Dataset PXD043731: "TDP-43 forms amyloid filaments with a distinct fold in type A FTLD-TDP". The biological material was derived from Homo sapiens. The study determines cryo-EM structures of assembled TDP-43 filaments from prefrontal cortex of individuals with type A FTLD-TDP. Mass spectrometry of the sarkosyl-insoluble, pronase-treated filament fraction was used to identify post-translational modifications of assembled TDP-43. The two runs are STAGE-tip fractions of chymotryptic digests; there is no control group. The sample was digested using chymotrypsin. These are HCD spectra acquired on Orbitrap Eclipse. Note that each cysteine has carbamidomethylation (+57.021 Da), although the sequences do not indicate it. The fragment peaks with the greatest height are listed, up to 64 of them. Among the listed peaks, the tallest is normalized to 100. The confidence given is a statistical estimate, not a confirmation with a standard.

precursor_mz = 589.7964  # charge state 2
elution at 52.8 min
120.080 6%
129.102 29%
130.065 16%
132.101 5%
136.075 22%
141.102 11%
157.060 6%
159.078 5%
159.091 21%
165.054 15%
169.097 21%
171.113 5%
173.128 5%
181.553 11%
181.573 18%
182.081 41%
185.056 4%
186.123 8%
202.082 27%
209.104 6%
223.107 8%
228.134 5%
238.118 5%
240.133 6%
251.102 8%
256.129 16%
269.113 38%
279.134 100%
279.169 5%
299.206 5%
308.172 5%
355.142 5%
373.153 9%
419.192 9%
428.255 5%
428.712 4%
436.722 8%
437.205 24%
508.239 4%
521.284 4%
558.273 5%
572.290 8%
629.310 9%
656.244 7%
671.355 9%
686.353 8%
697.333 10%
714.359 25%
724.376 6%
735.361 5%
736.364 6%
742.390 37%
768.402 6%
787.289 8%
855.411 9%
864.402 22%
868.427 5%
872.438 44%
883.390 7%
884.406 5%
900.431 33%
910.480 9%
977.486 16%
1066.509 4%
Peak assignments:
182.08,y1
269.11,y2
437.21,y4
508.24,y5
171.11,b2
299.21,b3
428.26,b4
671.36,b6
742.39,b7
910.48,b9
251.10,y2-H2O
419.19,y4-H2O
724.38,b7-H2O
238.12,int PAS-H2O
240.13,int APA
256.13,int PAS
355.14,int EGW-H2O
373.15,int EGW
136.08,Y immonium
159.09,W immonium
ID: LGKEGWAPASY
P(correct): 99%
Molecular formula: C55H79N13O16; Theoretical neutral mass: 1177.5768 Da; Explained intensity: 33%; Bonds covered: 7 of 10; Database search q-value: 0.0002; Organism: Homo sapiens; Neutral mass: 1177.578 Da
Further peaks fit a co-eluting peptide: SNIERNWPY/2 at m/z 589.78, with b2 202.08, y2 279.13, b6 714.36, y5 735.36, y6 864.40, b7 900.43, y7 977.49